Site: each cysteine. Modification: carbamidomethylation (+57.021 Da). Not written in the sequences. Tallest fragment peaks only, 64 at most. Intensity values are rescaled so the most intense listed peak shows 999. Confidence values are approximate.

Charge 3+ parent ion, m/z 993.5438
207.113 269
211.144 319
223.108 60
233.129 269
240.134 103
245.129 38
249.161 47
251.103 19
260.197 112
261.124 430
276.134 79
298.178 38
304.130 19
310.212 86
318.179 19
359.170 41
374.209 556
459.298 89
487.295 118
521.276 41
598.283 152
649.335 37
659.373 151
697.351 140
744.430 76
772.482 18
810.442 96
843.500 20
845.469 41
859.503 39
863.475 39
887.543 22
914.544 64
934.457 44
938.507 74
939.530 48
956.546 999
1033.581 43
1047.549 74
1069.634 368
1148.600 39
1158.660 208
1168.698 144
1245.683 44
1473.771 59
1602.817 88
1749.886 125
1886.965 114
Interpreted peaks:
y2 +LK 260.20
y6 659.37
y8 +SI 859.50
y9 +P 956.55
y10 +L 1069.63
y11 +V 1168.70
b2 +LP 211.14
b3 +Y 374.21
b4 +I 487.30
b7 +FQT 863.48
b9 +LG 1033.58
y9-17 939.53
b7-18 845.47
a4 459.30
internal PY-28 233.13
internal PY 261.12
internal FQ 276.13
internal LPS 298.18
internal VLP 310.21
internal PYIF 521.28
internal PSIGNE 598.28
internal PYIFQ 649.34
Best hit: LPYIFQTLGLEYDEKVLPSIGNEVLK
Estimated probability: 0.90
Modifications: none
Monoisotopic mass: 2977.6052 Da
Precursor mass error: +1.5 ppm
Share of listed intensity explained: 69%
Cleavages seen: 11 of 25
Further peaks fit a co-eluting peptide: ASYSYTPVIIHFENNSPFAVVEELVR (3+), giving y6 744.43, y7 843.50, y10 1158.66, y11 1245.68, y13 1473.77, y14 1602.82, y15 1749.89

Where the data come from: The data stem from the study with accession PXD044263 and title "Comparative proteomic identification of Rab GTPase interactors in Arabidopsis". Taxonomy: Arabidopsis thaliana. The sample: strain: Col-0; material: roots; treatment: naphthyl acetic acid; dose: 5 µM; time: 3 days after treatment (17 days growth); medium: 0.3x Murashige and Skoog, 1% sucrose, liquid; extract: anti-GFP co-immunoprecipitation of crosslinked microsomes. The sample was digested using trypsin. MS instrument: Q Exactive.